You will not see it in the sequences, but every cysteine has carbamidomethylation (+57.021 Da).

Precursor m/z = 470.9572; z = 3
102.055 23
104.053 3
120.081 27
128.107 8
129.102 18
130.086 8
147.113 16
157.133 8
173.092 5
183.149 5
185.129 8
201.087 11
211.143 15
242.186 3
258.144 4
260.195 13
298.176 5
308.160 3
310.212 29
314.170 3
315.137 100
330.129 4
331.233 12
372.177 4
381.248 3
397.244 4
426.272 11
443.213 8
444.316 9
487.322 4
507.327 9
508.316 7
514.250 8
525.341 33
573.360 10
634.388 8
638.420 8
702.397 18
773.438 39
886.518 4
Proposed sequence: KSPLVIAEELALK
Confidence in the match: 99%
Alternatives: none
Modified residues: none
Precursor mass error: +0.3 ppm
Explained intensity: 58%
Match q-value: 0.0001
Measured neutral mass: 1409.850 Da
Residues whose order the peaks leave open: K1-L4
Peak labels:
ion	m/z
y7	773.438
b5	525.341
PLV internal	310.212
E immonium	102.055
y1-H2O	129.102
y6	702.397
y1	147.113
y2	260.195
y3	331.233
b4	426.272
y5	573.360
y4	444.316
b5-H2O	507.327
y1-NH3	130.086
IAEE internal	443.213
b6	638.420
b5-NH3	508.316
SPL internal	298.176
SPLV internal	397.244
y8	886.518
EEL internal	372.177
AEE internal	330.129
y2-H2O	242.186
IAE internal	314.170

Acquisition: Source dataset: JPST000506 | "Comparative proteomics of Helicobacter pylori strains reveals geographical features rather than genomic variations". Experimental condition: organism: Helicobacter pylori. The peptides result from digestion with trypsin.